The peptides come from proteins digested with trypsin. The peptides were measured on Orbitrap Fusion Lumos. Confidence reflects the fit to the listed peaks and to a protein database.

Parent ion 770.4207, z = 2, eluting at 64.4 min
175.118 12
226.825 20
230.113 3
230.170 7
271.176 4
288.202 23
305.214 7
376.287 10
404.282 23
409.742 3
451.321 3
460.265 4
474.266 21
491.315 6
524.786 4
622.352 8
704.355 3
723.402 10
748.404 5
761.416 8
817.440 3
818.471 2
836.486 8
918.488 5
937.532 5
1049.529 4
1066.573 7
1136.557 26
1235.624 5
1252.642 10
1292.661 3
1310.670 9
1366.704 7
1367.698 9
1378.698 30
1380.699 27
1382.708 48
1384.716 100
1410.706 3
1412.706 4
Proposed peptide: [+304.2071]-VSMTLTEGEIR [0.99]
Error: -2.0 ppm | Backbone bonds with an ion: 9 of 10 | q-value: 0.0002 | Order not shown by the fragments: G8-E9
Peaks accounted for: 1136.557 y10; 288.202 y2; 404.282 b1; 474.266 y4; 175.118 y1; 1252.642 b9; 723.402 b4; 376.287 a1; 622.352 b3; 836.486 b5; 761.416 prec-H2O++; 305.214 cleaved tag; 1066.573 b7; 491.315 b2; 937.532 b6; 918.488 y8; 1049.529 y9; 271.176 y2-NH3; 704.355 y6; 817.440 y7; 818.471 b5-H2O